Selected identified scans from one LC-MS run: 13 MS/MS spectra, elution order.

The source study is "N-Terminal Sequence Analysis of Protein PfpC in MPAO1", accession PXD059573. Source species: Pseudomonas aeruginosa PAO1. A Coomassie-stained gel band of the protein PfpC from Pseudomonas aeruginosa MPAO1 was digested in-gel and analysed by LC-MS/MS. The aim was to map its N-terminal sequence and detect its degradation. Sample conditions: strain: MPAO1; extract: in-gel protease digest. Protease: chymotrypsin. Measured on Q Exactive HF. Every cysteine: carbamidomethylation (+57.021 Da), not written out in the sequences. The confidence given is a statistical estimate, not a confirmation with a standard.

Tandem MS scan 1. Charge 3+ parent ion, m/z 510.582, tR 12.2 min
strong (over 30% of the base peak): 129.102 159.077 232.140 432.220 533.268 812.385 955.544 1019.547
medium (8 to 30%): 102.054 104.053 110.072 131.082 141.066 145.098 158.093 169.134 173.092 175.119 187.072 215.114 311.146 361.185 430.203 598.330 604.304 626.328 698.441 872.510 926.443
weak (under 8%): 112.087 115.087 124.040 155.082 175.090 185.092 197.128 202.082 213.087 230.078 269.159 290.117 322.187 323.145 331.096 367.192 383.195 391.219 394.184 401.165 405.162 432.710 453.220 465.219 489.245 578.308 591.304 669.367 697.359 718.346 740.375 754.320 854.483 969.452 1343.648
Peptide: GESRPVADNATAEGR (secure)
Explained peaks:
175.119  y1
232.140  y2
361.185  y3
432.220  y4
533.268  y5
604.304  y6
718.346  y7
187.072  b2
430.203  b4
626.328  b6
697.359  b7
812.385  b8
926.443  b9
158.093  y1-NH3
215.114  y2-NH3
159.077  a2
598.330  a6
669.367  a7
145.098  internal AT-CO
155.082  internal AT-H2O
169.134  internal PV-CO
173.092  internal AT
197.128  internal PV
202.082  internal DN-CO
230.078  internal DN
383.195  internal PVAD
102.054  immonium E
112.087  immonium R-NH3

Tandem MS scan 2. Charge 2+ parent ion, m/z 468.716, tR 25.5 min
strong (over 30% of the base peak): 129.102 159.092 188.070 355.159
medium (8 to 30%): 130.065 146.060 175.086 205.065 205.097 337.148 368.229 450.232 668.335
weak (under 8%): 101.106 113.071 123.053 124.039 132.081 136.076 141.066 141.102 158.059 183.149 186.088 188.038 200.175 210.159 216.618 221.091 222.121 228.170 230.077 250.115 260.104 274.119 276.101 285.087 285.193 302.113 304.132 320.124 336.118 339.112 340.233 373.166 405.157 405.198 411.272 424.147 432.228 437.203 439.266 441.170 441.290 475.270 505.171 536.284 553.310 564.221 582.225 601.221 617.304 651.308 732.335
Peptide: KVGM[+15.9949]ANDW (probable)
Explained peaks:
205.097  y1
320.124  y2
228.170  b2
285.193  b3
432.228  b4
216.618  b4++
617.304  b6
732.335  b7
302.113  y2-H2O
210.159  b2-H2O
368.229  b4-CH4SO
439.266  b5-CH4SO
553.310  b6-CH4SO
668.335  b7-CH4SO
101.106  a1
200.175  a2
159.092  immonium W

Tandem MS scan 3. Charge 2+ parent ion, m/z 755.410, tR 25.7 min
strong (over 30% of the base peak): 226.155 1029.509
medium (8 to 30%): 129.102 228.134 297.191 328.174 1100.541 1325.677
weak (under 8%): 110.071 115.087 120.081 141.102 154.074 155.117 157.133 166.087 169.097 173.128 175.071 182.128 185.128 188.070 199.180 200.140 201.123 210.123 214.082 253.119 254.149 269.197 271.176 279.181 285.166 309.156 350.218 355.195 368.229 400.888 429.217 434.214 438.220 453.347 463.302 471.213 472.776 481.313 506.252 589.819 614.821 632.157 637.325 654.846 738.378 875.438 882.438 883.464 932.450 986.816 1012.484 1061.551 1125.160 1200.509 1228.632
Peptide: IAPKAPGHTVRSEF (secure)
Explained peaks:
166.087  y1
637.325  y5
738.378  y6
875.438  y7
438.220  y7++
932.450  y8
1029.509  y9
1100.541  y10
1228.632  y11
614.821  y11++
1325.677  y12
185.128  b2
481.313  b5
429.217  y7-H2O++
1012.484  y9-NH3
506.252  y9-H2O++
654.846  y12-NH3++
463.302  b5-H2O
157.133  a2
141.102  internal AP-CO
169.097  internal AP
173.128  internal TV-CO
200.140  internal KA
201.123  internal TV
226.155  internal PK
297.191  internal APK
368.229  internal APKA
110.071  immonium H
120.081  immonium F

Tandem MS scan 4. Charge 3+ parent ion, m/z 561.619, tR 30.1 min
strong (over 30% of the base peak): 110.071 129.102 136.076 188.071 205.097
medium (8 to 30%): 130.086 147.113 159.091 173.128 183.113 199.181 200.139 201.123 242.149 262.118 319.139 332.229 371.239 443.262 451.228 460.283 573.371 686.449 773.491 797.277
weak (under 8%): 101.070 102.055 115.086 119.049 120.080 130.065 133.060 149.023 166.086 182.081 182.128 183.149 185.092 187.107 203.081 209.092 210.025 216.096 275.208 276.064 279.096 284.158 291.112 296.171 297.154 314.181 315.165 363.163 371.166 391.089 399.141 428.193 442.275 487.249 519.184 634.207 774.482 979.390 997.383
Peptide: YDKDCDLSIIQGKK (secure)
Explained peaks:
147.113  y1
275.208  y2
332.229  y3
460.283  y4
573.371  y5
686.449  y6
773.491  y7
279.096  b2
797.277  b6
399.141  b6++
997.383  b8
129.102  y1-H2O
130.086  y1-NH3
442.275  y4-H2O
443.262  y4-NH3
979.390  b8-H2O
314.181  internal QGK
391.089  internal DCD
519.184  internal DKDC
101.070  immonium Q
136.076  immonium Y

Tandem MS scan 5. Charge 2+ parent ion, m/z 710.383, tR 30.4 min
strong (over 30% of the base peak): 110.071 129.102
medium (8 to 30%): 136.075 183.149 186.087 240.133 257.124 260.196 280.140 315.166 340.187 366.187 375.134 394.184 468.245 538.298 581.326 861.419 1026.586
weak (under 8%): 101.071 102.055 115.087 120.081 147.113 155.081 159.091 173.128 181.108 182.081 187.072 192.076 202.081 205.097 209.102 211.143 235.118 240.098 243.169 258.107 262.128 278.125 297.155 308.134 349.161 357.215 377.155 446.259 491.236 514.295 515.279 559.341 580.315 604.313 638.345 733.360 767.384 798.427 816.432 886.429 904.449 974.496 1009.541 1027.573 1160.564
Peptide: NAAHPIEQIGEKL (secure)
Explained peaks:
260.196  y2
446.259  y4
559.341  y5
816.432  y7
1026.586  y9
186.087  b2
257.124  b3
394.184  b4
491.236  b5
604.313  b6
733.360  b7
861.419  b8
974.496  b9
1160.564  b11
243.169  y2-NH3
798.427  y7-H2O
1009.541  y9-NH3
240.098  b3-NH3
377.155  b4-NH3
366.187  a4
181.108  internal AH-CO
183.149  internal PI-CO
187.072  internal GE
209.102  internal AH
211.143  internal PI
235.118  internal HP
258.107  internal EQ
280.140  internal AAH
297.155  internal GEK-H2O
315.166  internal GEK
340.187  internal PIE
468.245  internal PIEQ
581.326  internal PIEQI
638.345  internal PIEQIG
101.071  immonium Q
102.055  immonium E
110.071  immonium H

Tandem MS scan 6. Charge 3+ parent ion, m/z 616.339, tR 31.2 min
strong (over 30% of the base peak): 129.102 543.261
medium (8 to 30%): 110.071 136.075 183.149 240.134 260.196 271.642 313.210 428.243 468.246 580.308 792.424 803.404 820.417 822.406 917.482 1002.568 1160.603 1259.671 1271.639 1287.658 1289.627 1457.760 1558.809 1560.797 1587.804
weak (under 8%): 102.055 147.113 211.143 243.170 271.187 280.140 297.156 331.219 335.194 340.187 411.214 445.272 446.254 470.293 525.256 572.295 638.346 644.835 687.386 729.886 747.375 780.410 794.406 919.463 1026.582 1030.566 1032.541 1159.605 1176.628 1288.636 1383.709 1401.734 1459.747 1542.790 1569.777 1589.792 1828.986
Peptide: RRNNAAHPIEQIGEKL as its M+1 isotope (probable); or RRNN[+0.9840]AAHPIEQIGEKL (outside chance)
The 1 Da shift has two readings: isotope or deamidation.
Explained peaks (best match):
260.196  y2
446.254  y4
1026.582  y9
313.210  b2
820.417  b7
917.482  b8
1030.566  b9
1159.605  b10
580.308  b10++
1287.658  b11
1457.760  b13
243.170  y2-NH3
428.243  y4-H2O
335.194  y6-H2O++
1401.734  y13-H2O
803.404  b7-NH3
1383.709  b12-NH3
1569.777  b14-NH3
1002.568  a9
1259.671  a11
280.140  internal AAH
340.187  internal PIE
468.246  internal PIEQ
638.346  internal PIEQIG
102.055  immonium E
110.071  immonium H
1160.603  b10 13C

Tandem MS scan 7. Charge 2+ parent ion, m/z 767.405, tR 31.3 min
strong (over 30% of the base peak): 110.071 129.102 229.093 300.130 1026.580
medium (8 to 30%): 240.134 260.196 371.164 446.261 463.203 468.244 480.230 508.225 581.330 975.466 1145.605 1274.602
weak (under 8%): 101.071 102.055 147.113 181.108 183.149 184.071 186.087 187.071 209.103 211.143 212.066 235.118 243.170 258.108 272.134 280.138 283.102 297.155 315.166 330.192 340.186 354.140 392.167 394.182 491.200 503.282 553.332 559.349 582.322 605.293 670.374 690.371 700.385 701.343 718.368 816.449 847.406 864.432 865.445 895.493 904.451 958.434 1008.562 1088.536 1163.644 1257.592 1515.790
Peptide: NNAAHPIEQIGEKL (secure)
Explained peaks:
260.196  y2
446.261  y4
559.349  y5
816.449  y7
1026.580  y9
1163.644  y10
582.322  y10++
229.093  b2
300.130  b3
371.164  b4
508.225  b5
718.368  b7
847.406  b8
975.466  b9
1088.536  b10
1274.602  b12
243.170  y2-NH3
670.374  y6-NH3
1008.562  y9-H2O
212.066  b2-NH3
283.102  b3-NH3
354.140  b4-NH3
491.200  b5-NH3
701.343  b7-NH3
958.434  b9-NH3
1257.592  b12-NH3
272.134  a3
480.230  a5
690.371  a7
181.108  internal AH-CO
183.149  internal PI-CO
186.087  internal NA
187.071  internal GE
209.103  internal AH
211.143  internal PI
235.118  internal HP
258.108  internal EQ
280.138  internal AAH
297.155  internal GEK-H2O
315.166  internal GEK
340.186  internal PIE
394.182  internal NAAH
468.244  internal PIEQ
581.330  internal PIEQI
101.071  immonium Q
102.055  immonium E
110.071  immonium H

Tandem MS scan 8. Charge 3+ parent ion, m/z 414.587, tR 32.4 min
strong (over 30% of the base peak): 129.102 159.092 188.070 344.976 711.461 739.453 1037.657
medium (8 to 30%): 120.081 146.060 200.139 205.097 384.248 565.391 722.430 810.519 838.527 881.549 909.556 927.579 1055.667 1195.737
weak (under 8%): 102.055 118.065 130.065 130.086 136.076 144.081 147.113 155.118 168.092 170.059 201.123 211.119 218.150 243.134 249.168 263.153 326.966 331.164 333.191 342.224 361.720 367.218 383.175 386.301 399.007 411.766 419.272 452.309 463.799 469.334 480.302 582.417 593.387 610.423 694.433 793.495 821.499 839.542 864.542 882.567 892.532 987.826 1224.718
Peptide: ARRLIEVAKW (secure)
Explained peaks:
205.097  y1
333.191  y2
384.248  b3
249.168  b4++
610.423  b5
739.453  b6
838.527  b7
909.556  b8
1037.657  b9
211.119  b2-NH3
367.218  b3-NH3
480.302  b4-NH3
593.387  b5-NH3
722.430  b6-NH3
361.720  b6-NH3++
821.499  b7-NH3
892.532  b8-NH3
582.417  a5
711.461  a6
102.055  immonium E
159.092  immonium W

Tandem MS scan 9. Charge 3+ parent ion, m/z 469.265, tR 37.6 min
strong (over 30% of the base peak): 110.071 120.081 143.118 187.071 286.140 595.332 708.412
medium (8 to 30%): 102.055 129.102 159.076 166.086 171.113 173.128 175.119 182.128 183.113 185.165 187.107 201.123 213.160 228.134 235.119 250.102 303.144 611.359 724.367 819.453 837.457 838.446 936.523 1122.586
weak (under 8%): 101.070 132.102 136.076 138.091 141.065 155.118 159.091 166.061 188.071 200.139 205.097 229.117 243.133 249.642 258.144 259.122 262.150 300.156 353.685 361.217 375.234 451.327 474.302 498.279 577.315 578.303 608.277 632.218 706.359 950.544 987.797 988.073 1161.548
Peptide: IGIGEVLEPHVSR (secure)
Explained peaks:
175.119  y1
262.150  y2
361.217  y3
498.279  y4
249.642  y4++
595.332  y5
724.367  y6
837.457  y7
936.523  y8
1122.586  y10
171.113  b2
577.315  y5-H2O
578.303  y5-NH3
706.359  y6-H2O
353.685  y6-H2O++
819.453  y7-H2O
143.118  a2
159.076  internal GE-CO
185.165  internal VL-CO
187.071  internal GE
187.107  internal VS
201.123  internal EV-CO
213.160  internal VL
228.134  internal GIG
229.117  internal EV
235.119  internal PH
243.133  internal LE
286.140  internal GEV
300.156  internal IGE
102.055  immonium E
110.071  immonium H

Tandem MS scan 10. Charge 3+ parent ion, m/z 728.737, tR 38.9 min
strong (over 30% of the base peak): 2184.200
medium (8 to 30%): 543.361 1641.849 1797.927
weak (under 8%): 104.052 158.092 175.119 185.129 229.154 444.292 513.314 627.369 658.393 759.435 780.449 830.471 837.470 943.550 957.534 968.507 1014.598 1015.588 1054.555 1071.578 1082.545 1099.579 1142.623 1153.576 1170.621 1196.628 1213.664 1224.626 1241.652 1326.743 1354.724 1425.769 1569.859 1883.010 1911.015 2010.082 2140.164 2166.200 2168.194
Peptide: SGGIRRVAGMNAALATDVGIVR (secure)
Explained peaks:
175.119  y1
444.292  y4
543.361  y5
658.393  y6
759.435  y7
830.471  y8
943.550  y9
1014.598  y10
627.369  b6
1099.579  b11
1170.621  b12
1241.652  b13
1354.724  b14
1425.769  b15
1641.849  b17
1797.927  b19
1911.015  b20
2010.082  b21
158.092  y1-NH3
780.449  b8-NH3
837.470  b9-NH3
968.507  b10-NH3
1082.545  b11-NH3
1153.576  b12-NH3
1224.626  b13-NH3
1071.578  a11
1142.623  a12
1213.664  a13
1326.743  a14
2184.200  prec
185.129  internal AL
104.052  immonium M

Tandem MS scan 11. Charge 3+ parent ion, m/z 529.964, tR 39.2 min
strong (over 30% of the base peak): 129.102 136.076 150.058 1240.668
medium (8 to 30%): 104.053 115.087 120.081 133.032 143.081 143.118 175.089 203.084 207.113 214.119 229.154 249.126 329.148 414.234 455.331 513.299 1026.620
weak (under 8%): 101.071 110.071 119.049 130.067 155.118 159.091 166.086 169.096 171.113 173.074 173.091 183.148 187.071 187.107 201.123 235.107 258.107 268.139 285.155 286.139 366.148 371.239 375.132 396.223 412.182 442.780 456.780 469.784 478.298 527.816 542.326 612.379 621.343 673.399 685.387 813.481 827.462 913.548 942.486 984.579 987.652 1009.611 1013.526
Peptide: KVADVKTAVAAADVVM (secure)
Explained peaks:
150.058  y1
249.126  y2
414.234  b4
513.299  b5
813.481  b8
456.780  b9++
527.816  b11++
396.223  b4-H2O
214.119  internal AAA
258.107  internal AAD
286.139  internal VAD
104.053  immonium M

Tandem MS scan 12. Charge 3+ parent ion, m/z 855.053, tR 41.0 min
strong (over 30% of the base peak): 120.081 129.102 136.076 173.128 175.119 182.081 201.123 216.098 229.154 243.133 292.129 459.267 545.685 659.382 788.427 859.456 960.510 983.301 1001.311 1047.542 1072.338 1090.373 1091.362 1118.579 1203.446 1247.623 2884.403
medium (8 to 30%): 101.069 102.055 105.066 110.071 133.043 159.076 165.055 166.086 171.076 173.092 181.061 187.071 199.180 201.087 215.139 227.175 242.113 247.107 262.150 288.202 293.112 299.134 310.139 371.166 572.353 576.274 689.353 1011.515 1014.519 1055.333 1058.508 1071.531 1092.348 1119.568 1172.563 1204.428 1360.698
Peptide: CSGHDNCSTAIIEASTAESIGNIR (secure)
Explained peaks:
175.119  y1
288.202  y2
459.267  y4
572.353  y5
659.382  y6
788.427  y7
859.456  y8
960.510  y9
1047.542  y10
1118.579  y11
1247.623  y12
1360.698  y13
1090.373  b10
545.685  b10++
1203.446  b11
1001.311  b9-H2O
133.043  a1
159.076  internal AS
173.092  internal TA
173.128  internal SI-CO
199.180  internal II-CO
201.087  internal EA
201.123  internal SI
215.139  internal IE-CO
227.175  internal II
243.133  internal IE
102.055  immonium E
110.071  immonium H

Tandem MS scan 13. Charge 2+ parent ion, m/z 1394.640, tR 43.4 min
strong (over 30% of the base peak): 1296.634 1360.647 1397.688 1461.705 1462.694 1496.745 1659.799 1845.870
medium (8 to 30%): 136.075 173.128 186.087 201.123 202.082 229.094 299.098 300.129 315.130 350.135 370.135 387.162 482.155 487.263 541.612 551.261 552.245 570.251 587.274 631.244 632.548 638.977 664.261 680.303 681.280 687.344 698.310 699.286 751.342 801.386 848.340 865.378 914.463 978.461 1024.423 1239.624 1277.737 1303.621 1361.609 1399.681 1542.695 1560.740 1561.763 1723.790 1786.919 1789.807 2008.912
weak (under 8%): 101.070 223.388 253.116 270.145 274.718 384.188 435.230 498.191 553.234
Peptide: SISNNAEYGEYVTGPEVINAESRAAM[+15.9949] (probable)
Explained peaks:
551.261  y5
680.303  y6
751.342  y7
865.378  y8
978.461  y9
1303.621  y12
1360.647  y13
1461.705  y14
1560.740  y15
201.123  b2
587.274  b6
487.263  y5-CH4SO
687.344  y7-CH4SO
801.386  y8-CH4SO
848.340  y8-NH3
914.463  y9-CH4SO
1239.624  y12-CH4SO
1397.688  y14-CH4SO
270.145  b3-H2O
384.188  b4-H2O
570.251  b6-NH3
698.310  b7-H2O
699.286  b7-NH3
173.128  a2
300.129  internal NNA
315.130  internal NAE
350.135  internal EYG
387.162  internal SNNA
136.075  immonium Y